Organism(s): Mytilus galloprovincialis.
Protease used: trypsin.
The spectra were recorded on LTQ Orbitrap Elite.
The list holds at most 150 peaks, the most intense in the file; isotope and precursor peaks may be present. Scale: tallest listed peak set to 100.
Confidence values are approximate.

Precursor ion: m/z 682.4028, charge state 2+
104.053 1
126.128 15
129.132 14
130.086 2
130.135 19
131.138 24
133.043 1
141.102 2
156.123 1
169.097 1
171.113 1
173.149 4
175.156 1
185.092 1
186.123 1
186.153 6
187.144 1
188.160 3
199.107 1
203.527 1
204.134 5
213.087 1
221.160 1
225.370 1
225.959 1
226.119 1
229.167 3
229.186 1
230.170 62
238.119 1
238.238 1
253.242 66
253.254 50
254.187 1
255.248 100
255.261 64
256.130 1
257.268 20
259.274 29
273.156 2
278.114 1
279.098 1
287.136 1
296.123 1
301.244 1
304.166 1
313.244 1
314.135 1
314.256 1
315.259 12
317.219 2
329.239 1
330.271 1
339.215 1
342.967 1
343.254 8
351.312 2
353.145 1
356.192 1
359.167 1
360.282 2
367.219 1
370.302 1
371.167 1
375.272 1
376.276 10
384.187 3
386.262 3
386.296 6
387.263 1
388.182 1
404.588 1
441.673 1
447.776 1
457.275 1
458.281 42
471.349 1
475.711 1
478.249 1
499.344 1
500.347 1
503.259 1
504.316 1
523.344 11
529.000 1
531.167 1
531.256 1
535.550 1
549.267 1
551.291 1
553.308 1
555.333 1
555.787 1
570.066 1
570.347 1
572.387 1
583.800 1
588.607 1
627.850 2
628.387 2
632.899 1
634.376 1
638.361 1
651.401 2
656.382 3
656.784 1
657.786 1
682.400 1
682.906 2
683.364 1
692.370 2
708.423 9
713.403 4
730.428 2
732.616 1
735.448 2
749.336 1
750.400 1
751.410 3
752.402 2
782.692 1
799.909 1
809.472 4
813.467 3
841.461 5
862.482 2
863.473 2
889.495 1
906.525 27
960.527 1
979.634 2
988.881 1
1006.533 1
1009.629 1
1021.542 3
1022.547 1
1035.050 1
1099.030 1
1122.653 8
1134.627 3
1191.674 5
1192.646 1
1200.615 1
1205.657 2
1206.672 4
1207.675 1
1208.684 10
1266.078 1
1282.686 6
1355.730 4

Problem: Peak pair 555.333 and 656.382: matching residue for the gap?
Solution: The gap comes to 101.049. The residue that fits is threonine (T), residue mass 101.048.

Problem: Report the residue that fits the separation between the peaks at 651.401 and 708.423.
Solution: The peaks are 57.022 apart, matching glycine (G) with residue mass 57.021.

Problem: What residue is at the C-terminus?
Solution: K = lysine.

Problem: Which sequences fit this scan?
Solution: (tmt)-LDPTGQFK(tmt)
Est. probability: 0.99
Runners-up: none

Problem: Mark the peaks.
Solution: tag reporter (126.128), tag reporter (129.132), tag reporter (130.135), tag reporter (131.138), intact tag (230.170), internal-PTG-H2O (238.119), internal-PTG (256.130), internal-TGQ (287.136), internal-DPT-H2O (296.123), internal-DPT (314.135), a1 (315.259), b1 (343.254), y1 (376.276), internal-PTGQ (384.187), b2 (458.281), y2 (523.344), internal-PTGQF (531.256), b3 (555.333), a4 (628.387), y3-NH3 (634.376), y3 (651.401), b4 (656.382), p^2+ (682.400), y4 (708.423), b5 (713.403), y5 (809.472), a6 (813.467), b6 (841.461), y6-NH3 (889.495), y6 (906.525), y7 (1021.542), y7 M+1 (1022.547)

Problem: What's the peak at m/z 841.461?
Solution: m/z 841.461, ion b6, the first 6 residues (LDPTGQ), charge 1+.

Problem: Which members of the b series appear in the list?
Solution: b1, b2, b3, b4, b5 and b6.

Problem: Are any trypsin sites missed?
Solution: No, none.